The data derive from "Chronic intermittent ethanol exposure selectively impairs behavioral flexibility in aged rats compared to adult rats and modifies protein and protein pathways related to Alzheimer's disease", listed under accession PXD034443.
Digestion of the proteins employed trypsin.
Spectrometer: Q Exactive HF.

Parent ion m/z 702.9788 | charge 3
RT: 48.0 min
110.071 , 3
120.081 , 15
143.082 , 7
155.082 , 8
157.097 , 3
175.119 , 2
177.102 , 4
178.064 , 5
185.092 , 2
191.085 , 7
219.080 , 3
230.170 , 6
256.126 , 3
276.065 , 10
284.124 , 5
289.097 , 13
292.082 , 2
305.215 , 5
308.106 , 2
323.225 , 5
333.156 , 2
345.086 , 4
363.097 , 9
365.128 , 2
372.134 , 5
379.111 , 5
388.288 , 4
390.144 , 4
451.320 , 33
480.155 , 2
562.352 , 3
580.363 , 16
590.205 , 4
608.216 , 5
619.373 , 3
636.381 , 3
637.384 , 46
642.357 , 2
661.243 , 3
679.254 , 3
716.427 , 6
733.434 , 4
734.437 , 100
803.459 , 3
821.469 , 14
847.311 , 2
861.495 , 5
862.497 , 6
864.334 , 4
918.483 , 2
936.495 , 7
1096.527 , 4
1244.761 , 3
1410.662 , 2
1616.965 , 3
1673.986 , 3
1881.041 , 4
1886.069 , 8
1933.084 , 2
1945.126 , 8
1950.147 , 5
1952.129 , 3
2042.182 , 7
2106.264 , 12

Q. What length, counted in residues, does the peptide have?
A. The peptide has 16 residues.

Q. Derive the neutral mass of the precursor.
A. 2105.915 Da. Working: subtract the proton mass 1.00728 from the m/z, then multiply by 3.

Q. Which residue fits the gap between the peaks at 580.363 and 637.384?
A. The spacing of 57.021 matches glycine (G), whose residue mass is 57.021.

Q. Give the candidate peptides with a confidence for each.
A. SMC[+57.0215]QTAQGFC[+57.0215]DSPGEK[+304.2071]
Estimated confidence: firm

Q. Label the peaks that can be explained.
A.
- 734.437: y4
- 637.384: y3
- 451.320: y1
- 580.363: y2
- 120.081: imm(F)
- 821.469: y5
- 289.097: int. C[+57.0215]Q
- 276.065: int. C[+57.0215]D
- 363.097: int. C[+57.0215]DS
- 155.082: int. PG
- 936.495: y6
- 191.085: a2
- 716.427: y4-H2O
- 284.124: int. PGE
- 305.215: intact tag
- 379.111: b3
- 372.134: int. C[+57.0215]QT-H2O
- 608.216: b5
- 590.205: b5-H2O
- 390.144: int. C[+57.0215]QT
- 864.334: b8
- 1096.527: y7
- 345.086: int. C[+57.0215]DS-H2O
- 661.243: b6-H2O
- 219.080: b2
- 803.459: y5-H2O
- 619.373: y3-H2O
- 679.254: b6
- 562.352: y2-H2O
- 157.097: int. SP-CO
- 365.128: int. GFC[+57.0215]
- 480.155: int. GFC[+57.0215]D
- 1410.662: y10-H2O
- 308.106: int. FC[+57.0215]
- 918.483: y6-H2O
- 333.156: int. QGF
- 847.311: b8-NH3
- 185.092: int. SP

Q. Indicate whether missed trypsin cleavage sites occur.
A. Zero.

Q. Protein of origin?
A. Vacuolar protein sorting-associated protein 51 homolog (Vps51, A6HZC7), residues 500 to 515.

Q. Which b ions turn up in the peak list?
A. b2, b3, b5, b6 and b8.